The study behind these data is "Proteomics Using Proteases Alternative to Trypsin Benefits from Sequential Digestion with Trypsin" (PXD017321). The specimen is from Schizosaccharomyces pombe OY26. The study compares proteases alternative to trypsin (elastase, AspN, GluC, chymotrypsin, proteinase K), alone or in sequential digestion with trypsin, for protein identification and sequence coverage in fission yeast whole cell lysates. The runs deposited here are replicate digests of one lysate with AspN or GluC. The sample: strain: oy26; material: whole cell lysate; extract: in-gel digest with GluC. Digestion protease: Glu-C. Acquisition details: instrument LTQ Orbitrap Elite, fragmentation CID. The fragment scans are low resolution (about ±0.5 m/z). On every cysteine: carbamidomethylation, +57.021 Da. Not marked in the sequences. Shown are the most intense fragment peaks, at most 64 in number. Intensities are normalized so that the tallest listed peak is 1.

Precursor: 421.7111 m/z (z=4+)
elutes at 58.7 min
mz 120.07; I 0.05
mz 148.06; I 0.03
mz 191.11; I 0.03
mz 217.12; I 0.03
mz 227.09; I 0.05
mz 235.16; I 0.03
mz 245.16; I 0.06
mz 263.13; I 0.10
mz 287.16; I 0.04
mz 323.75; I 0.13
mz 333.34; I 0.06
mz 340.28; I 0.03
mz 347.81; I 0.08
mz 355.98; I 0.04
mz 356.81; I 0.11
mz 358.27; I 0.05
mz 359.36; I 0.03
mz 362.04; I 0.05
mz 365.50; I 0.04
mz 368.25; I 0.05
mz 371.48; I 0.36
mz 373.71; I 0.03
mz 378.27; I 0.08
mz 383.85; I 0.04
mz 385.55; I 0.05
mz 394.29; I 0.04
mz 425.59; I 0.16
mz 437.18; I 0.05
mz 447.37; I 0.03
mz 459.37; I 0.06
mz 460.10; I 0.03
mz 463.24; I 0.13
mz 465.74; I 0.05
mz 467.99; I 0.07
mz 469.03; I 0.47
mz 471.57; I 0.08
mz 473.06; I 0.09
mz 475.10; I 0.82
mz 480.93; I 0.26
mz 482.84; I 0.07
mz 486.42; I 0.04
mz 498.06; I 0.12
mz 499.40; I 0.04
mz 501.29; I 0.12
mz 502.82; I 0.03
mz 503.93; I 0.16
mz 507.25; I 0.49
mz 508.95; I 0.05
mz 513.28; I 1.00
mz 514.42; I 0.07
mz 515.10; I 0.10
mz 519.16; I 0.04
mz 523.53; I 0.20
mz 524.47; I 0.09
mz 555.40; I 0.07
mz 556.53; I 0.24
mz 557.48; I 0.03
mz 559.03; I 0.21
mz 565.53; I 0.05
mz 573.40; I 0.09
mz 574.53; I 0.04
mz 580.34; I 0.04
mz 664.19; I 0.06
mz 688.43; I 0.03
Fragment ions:
148.06 → y_1
263.13 → b_2
358.27 → y_3
371.48 → b_9(3+)
425.59 → b_7(2+)
480.93 → b_12(3+)
486.42 → y_4
513.28 → b_13(3+) or y_13(3+)
556.53 → b_9(2+)
573.40 → y_5
574.53 → y_5 13C
688.43 → y_6
Peptide candidates:
1. FDTKKNDFDSKLPE, 99%
Formula: C75H114N18O26
Explained intensity: 32%
Cleavages seen: 8 of 13
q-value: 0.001
Protein: Vesicle-associated membrane protein-associated protein scs2 (scs2, O60119)
Residues: 289-302
Taxon: Schizosaccharomyces pombe
Observed mass: 1682.815 Da